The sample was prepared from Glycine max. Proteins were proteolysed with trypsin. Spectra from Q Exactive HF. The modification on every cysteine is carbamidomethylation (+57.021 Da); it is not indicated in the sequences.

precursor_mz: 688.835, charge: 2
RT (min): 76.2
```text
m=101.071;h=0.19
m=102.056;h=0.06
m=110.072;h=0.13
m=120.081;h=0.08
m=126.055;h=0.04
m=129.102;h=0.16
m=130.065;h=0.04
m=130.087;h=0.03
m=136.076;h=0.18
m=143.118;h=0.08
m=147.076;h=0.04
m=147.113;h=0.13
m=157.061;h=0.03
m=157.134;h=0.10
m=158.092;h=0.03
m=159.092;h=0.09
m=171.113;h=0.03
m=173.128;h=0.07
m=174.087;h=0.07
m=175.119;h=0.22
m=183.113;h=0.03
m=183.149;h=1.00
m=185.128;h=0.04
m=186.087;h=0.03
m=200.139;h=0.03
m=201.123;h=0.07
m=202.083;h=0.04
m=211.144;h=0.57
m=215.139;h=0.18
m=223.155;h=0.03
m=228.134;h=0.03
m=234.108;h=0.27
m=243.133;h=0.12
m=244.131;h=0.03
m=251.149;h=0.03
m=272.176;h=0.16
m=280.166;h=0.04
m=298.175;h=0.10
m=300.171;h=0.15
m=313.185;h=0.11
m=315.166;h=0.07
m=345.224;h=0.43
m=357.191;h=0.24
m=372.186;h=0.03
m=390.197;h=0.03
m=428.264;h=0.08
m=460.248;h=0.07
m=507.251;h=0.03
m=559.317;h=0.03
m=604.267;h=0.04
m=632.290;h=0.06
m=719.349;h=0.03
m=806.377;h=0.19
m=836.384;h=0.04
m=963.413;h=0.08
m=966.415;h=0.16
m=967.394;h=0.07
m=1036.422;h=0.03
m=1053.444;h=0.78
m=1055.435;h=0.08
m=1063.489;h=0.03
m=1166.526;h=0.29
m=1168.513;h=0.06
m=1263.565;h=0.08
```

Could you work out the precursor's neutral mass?
It is 1375.655 Da, since (m/z − 1.00728) × 2 gives that value.

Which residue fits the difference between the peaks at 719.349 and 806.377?
Between the peaks lies a gap of 87.028, matching serine (S), for which the residue mass is 87.032.

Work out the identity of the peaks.
183.149 = a2; 1053.444 = y9; 211.144 = b2; 345.224 = y3; 1166.526 = y10; 175.119 = y1; 806.377 = y7; 966.415 = y8; 298.175 = internal-PIS; 1263.565 = y11; 143.118 = internal-GI-CO; 460.248 = y4; 201.123 = internal-IS; 173.128 = internal-IS-CO; 632.290 = y11^2+; 280.166 = internal-PIS-H2O; 719.349 = y6; 171.113 = internal-GI; 1036.422 = y9-NH3; 158.092 = y1-NH3; 183.113 = internal-IS-H2O; 559.317 = y5

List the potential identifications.
1. IPISCSCVDGIR [near certain, 99%]